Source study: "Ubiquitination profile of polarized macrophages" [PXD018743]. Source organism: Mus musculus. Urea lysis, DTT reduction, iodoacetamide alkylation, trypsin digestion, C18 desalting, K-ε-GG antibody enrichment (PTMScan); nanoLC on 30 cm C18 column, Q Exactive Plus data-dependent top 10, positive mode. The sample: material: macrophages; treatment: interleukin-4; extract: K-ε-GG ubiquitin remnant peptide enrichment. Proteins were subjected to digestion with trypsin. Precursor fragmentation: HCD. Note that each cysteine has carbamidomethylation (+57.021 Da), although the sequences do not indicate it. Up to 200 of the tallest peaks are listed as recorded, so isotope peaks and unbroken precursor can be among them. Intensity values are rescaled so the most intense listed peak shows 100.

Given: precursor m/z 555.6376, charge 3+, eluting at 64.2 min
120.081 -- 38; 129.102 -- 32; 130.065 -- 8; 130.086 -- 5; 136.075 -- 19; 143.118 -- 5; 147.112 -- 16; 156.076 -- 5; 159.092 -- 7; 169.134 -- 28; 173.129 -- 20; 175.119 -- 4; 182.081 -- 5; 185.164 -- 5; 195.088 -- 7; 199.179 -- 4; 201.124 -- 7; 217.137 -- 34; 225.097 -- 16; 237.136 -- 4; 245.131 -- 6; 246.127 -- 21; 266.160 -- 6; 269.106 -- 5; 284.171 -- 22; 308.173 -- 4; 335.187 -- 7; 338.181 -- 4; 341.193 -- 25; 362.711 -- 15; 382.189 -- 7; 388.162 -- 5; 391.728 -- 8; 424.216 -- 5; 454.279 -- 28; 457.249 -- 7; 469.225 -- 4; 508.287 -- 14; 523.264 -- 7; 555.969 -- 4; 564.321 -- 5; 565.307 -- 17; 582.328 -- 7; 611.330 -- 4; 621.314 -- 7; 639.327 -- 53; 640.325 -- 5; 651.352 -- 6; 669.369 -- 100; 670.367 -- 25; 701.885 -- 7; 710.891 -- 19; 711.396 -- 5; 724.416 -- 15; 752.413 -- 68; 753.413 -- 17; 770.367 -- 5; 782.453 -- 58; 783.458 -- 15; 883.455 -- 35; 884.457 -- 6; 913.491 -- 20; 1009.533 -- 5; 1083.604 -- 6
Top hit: IMHSLGLMLSQLGHK (99%)
Molecular formula: C73H125N21O19S2
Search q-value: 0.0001
Precursor neutral mass: 1663.891 Da
Order not shown by the fragments: I1-M2
Fragment assignments: 129.102 y1-H2O, 130.086 y1-NH3, 147.112 y1, 173.129 int SL-CO, 195.088 int GH, 201.124 int SL, 217.137 a2, 225.097 int HS, 245.131 b2, 266.160 y2-H2O, 269.106 int MH, 284.171 y2, 308.173 int LGH, 335.187 y6 2+, 338.181 int HSL, 341.193 y3, 382.189 b3, 391.728 y7 2+, 454.279 y4, 457.249 y8 2+, 469.225 b4, 565.307 y5-NH3, 582.328 y5, 611.330 a6, 621.314 b6-H2O, 639.327 b6, 640.325 b6 isotope, 651.352 y6-H2O, 669.369 y6, 670.367 y6 isotope, 701.885 y13-H2O 2+, 710.891 y13 2+, 711.396 y13 2+ isotope, 724.416 a7, 752.413 b7, 753.413 b7 isotope, 782.453 y7, 783.458 y7 isotope, 883.455 b8, 884.457 b8 isotope, 913.491 y8, 1009.533 y9-NH3, 1083.604 y10